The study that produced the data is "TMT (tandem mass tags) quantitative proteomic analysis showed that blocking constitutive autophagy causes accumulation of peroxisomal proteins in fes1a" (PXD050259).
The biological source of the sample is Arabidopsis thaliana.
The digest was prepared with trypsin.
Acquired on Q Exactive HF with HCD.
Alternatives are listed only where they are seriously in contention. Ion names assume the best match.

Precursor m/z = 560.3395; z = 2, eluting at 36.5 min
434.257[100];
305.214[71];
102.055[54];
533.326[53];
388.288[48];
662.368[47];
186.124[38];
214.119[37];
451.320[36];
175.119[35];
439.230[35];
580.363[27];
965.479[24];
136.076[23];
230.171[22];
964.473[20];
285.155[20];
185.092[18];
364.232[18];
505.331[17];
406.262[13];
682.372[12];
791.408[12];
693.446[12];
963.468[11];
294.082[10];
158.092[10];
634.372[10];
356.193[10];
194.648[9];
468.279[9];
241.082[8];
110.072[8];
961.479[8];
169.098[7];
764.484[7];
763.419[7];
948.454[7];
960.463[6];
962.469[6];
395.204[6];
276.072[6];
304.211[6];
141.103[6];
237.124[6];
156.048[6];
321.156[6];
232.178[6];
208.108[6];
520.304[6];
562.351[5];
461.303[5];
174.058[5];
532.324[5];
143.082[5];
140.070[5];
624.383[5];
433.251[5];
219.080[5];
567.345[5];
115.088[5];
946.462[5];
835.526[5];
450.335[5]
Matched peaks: y1 at 451.32; y2 at 580.36; y3 at 693.45; y4 at 764.48; y5 at 835.53; b2 at 214.12; b3 at 285.16; b4 at 356.19; y2-H2O at 562.35; a2 at 186.12; Imm-E at 102.06; cleaved tag at 305.21
Leading candidate: NVAAAIEK[+304.2071] (prob. 99%)
Formula: C43[13C]7H87N11[15N]2O15
Calculated mass: 1118.6620 Da
Precursor mass error: +2.2 ppm
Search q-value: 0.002
Precursor neutral mass: 1118.664 Da
Residues the ladder does not order: N1-V2